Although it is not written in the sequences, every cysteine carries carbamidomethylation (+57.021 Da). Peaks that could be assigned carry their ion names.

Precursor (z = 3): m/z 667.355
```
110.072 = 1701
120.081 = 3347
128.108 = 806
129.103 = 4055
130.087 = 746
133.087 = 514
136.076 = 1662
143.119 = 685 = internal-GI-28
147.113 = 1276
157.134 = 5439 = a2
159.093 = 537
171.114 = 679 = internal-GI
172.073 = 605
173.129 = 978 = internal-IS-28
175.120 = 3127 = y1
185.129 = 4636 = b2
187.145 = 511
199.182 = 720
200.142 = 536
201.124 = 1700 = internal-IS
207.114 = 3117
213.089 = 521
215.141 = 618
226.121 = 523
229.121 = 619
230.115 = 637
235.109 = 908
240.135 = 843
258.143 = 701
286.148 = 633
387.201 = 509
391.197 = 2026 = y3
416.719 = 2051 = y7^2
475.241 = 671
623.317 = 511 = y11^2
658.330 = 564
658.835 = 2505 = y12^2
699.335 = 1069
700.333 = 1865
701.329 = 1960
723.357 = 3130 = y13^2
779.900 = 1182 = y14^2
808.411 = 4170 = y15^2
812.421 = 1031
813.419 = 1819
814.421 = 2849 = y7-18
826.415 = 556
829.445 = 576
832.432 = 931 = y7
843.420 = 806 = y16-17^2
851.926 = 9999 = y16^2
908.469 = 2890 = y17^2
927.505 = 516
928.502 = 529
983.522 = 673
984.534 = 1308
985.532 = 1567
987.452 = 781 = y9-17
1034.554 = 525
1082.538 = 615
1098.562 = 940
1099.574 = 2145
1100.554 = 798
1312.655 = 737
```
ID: ALISGIEAQLGDVRADSER
Confidence: 99%
Share of listed intensity explained: 52%; Bonds covered: 10 of 18; From protein: Keratin, type I cytoskeletal 19 (KRT19, P08727); Protein positions: 340-358; Species: Homo sapiens; Observed mass: 1999.043 Da; Cleavage: one end was not made by the enzyme

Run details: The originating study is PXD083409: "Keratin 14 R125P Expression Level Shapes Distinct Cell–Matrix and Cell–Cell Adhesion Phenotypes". Organism(s): Homo sapiens. The sample: material: integrin adhesion complexes from keratinocytes; time: 72 h culture; extract: DTBP-crosslinked integrin adhesion complex isolation, in-gel trypsin digestion. Peptides were generated by digestion with trypsin. The peptides were measured on Q Exactive HF.